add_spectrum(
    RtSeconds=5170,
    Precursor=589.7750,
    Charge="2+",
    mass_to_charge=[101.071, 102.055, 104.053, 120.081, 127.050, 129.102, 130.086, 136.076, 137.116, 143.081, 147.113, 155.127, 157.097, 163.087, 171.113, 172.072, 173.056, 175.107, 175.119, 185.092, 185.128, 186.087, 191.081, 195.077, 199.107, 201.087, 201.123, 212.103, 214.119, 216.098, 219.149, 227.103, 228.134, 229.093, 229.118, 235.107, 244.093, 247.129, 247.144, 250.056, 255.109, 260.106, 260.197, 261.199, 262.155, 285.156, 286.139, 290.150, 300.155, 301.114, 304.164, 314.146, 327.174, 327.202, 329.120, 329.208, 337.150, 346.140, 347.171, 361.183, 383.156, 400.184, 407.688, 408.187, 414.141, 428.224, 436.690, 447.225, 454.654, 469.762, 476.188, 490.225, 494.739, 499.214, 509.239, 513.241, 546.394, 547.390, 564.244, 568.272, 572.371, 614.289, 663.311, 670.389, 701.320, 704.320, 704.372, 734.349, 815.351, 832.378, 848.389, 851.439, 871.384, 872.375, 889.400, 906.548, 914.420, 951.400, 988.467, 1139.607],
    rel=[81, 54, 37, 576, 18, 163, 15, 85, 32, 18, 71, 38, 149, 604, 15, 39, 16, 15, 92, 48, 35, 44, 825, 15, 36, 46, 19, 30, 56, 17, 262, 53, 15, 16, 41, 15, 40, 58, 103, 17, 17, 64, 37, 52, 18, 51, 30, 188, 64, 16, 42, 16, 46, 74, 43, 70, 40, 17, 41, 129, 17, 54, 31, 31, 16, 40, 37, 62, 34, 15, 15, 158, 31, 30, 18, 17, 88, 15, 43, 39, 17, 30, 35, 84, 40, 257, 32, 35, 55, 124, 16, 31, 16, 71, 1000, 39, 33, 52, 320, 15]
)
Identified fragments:
- 889.400: y8
- 191.081: b1
- 163.087: a1
- 120.081: imm F
- 988.467: y9
- 704.320: y6
- 290.150: b2
- 129.102: int(VG-28)
- 490.225: y4
- 157.097: int(VG)
- 361.183: y3
- 832.378: y7
- 175.119: y1
- 101.071: imm Q
- 872.375: y8-17
- 815.351: y7-17
- 400.184: int(VGQD)
- 102.055: imm E
- 285.156: int(VGQ)
- 186.087: int(GQ)
- 304.164: y2
- 229.118: int(VE)
- 347.171: b3
- 244.093: int(QD)
- 436.690: y8-17(2+)
- 408.187: y7-18(2+)+i
- 494.739: y9(2+)
- 407.688: y7-18(2+)
- 286.139: int(VEG)
- 201.123: int(VE-28)
- 262.155: a2
- 216.098: int(QD-28)
- 301.114: int(GQD)
- 871.384: y8-18
Candidates, best first:
1. [+43.0058]-FVGQDVEGER [0.99]
Modifications: carbamylation on the N-terminus
Precursor error: -0.8 ppm
Explained intensity: 67%
Backbone bonds with an ion: 8 of 9
Protein: CTP synthase 1 (CTPS1, P17812)
Residues: 499-508
Species: Homo sapiens
Residues the ladder does not order: D5-V6

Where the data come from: This one is from Homo sapiens. Conditions of this sample: material: cells; strain: 143B.TK- and its rho0 derivative (mixed); method: SILAC labelling, Q Exactive; silac mix: rho0 cells versus parental 143B.TK- cells. For digestion, trypsin was used. Which fragmentation method? HCD.